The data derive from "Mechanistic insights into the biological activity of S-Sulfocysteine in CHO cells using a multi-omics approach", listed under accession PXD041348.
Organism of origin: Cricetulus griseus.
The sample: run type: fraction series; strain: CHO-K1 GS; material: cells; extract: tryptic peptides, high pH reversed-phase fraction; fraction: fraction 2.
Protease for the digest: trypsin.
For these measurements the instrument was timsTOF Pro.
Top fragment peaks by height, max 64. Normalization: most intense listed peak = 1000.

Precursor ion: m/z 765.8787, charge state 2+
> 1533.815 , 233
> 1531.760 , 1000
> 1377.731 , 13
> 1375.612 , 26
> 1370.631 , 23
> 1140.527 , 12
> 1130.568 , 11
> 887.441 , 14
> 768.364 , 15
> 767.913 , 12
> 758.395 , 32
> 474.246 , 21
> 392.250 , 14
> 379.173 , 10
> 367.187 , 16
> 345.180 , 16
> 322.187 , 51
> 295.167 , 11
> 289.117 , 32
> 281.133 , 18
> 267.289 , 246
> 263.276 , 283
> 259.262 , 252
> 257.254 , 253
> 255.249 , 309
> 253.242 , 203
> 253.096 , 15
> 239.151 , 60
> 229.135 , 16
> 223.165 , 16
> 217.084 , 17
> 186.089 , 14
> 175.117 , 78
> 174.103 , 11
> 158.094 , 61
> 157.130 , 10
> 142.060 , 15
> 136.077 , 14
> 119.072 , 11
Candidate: [+304.2071]-SELAGC[+57.0215]TADFR [uncertain, 55%]
Fragment annotation:
  158.094 y1-NH3
  175.117 y1
  322.187 y2
  392.250 b1